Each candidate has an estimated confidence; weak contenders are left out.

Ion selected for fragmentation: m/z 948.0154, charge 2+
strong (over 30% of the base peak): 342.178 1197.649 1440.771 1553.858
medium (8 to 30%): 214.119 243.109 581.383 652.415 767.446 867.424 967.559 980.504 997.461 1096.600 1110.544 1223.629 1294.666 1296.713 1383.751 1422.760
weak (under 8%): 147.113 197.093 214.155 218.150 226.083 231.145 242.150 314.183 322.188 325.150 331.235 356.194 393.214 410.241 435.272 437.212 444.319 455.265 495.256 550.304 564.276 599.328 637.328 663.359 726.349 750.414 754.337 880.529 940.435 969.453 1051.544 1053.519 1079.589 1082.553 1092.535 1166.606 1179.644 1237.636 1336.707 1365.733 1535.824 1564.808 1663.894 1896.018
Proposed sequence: VNQIGSVTESIDAHLLAK
Confidence in the match: 0.99
Modifications: none
Formula: C82H139N23O28
Precursor error: +0.1 ppm
Matched intensity: 75%
Bonds covered: 16 of 17
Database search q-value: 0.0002
Observed mass: 1894.016 Da
Peaks accounted for: 1440.771 y(14), 1197.649 y(11), 342.178 b(3), 1553.858 y(15), 1383.751 y(13), 1296.713 y(12), 967.559 y(9), 652.415 y(6), 243.109 internal-NQ, 214.119 b(2), 1096.600 y(10), 581.383 y(5), 767.446 y(7), 1422.760 y(14)-H2O, 1663.894 y(16)-H2O, 325.150 b(3)-NH3, 214.155 internal-QI-CO, 444.319 y(4), 880.529 y(8), 331.235 y(3), 218.150 y(2), 455.265 b(4), 356.194 internal-NQI, 599.328 y(11)^2, 750.414 y(7)-NH3, 242.150 internal-QI, 1564.808 b(15), 197.093 b(2)-NH3, 437.212 internal-IDAH, 435.272 internal-AHLL, 314.183 a(3), 1179.644 y(11)-H2O, 1365.733 y(13)-H2O, 147.113 y(1), 495.256 b(5)-NH3, 322.188 internal-AHL

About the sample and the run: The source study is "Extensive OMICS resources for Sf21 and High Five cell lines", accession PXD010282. The study covers Spodoptera frugiperda and Trichoplusia ni. Sample conditions: strain: High Five; material: cells; extract: tryptic peptides, high pH reversed-phase prefractionated; method: MaxQuant Andromeda peak list, HCD FTMS. Proteins were subjected to digestion with trypsin. Note that fragments of known charge are reported as if singly charged.